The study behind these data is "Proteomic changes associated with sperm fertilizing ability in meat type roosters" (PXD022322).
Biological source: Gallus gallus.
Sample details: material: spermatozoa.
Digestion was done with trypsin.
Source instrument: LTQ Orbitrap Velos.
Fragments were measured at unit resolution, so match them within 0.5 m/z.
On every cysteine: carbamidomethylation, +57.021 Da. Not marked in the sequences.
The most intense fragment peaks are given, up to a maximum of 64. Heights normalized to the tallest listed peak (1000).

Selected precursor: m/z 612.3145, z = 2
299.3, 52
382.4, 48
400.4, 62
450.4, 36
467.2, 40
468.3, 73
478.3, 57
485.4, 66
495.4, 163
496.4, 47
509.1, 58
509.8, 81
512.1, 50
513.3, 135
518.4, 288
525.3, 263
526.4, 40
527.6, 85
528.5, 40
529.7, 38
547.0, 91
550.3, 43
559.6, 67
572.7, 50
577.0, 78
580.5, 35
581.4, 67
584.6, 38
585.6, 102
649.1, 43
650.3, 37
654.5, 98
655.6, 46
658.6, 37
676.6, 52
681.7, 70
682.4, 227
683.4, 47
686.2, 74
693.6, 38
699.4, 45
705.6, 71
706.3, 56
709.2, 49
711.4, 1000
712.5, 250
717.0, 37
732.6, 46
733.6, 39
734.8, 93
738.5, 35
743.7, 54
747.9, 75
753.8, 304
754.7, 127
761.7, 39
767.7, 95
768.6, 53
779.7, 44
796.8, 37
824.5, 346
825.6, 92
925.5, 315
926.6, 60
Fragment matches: 299.3 is b3, 468.3 is y4, 485.4 is a5, 495.4 is b5-H2O, 513.3 is b5, 518.4 is y10-H2O++, 525.3 is y5, 526.4 is y5 isotope, 527.6 is y10++, 547.0 is y11-H2O++, 654.5 is y6, 655.6 is y6 isotope, 682.4 is b7-NH3, 683.4 is b7-NH3 isotope, 699.4 is b7, 711.4 is y7, 712.5 is y7 isotope, 738.5 is b8-H2O, 824.5 is y8, 825.6 is y8 isotope, 925.5 is y9, 926.6 is y9 isotope
Best hit: LGQTLGEGSFSK
Match confidence: confident, 99%
PTMs: none
Molecular formula: C53H86N14O19
Calculated mass: 1222.6194 Da
Precursor mass error: -4.0 ppm
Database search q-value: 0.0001
Source protein: Testis-specific serine/threonine-protein kinase 6 (TSSK6, A0A8V0YTI1)
Protein's organism: Gallus gallus
Order not fixed by the main ion series: L1-G2, S9-K12